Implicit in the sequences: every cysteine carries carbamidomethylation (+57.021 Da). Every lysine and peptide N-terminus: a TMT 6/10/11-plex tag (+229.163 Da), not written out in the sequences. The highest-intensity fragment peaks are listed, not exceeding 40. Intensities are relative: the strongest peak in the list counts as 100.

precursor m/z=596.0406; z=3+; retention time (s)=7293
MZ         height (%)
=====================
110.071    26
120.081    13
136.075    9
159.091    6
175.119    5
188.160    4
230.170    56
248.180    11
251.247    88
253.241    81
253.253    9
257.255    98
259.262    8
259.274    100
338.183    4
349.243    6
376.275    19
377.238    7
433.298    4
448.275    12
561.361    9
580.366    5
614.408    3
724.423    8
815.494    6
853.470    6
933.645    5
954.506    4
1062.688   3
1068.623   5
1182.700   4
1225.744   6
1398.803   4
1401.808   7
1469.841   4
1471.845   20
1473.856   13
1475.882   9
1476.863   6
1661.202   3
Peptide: FAIYETVKK (high)
Mods: only the fixed ones | Monoisotopic mass: 1785.1009 Da | Explained intensity: 23% | Taxon: Mytilus galloprovincialis | Neutral mass: 1785.100 Da | Residues whose order the peaks leave open: V7-K8
What each peak is:
- immonium F, 120.081
- immonium Y, 136.075
- intact tag, 230.170
- a1, 349.243
- y1, 376.275
- b1, 377.238
- b2, 448.275
- b3, 561.361
- b4, 724.423
- b5, 853.470
- y4, 933.645
- b6, 954.506
- y5, 1062.688
- y6, 1225.744

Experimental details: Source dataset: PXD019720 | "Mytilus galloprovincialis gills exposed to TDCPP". The sample analysed here came from Mytilus galloprovincialis. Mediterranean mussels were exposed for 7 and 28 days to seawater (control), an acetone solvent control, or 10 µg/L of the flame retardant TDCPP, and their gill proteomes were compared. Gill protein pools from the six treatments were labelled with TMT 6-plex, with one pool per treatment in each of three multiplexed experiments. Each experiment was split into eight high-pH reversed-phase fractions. Recorded for this sample: run type: fraction series; material: gills; mixed conditions: control, solvent control (acetone) and TDCPP 10 µg/L at 7 and 28 days; extract: high pH reversed-phase peptide fraction; fraction: fraction 7. Digested with trypsin. Which instrument? LTQ Orbitrap Elite.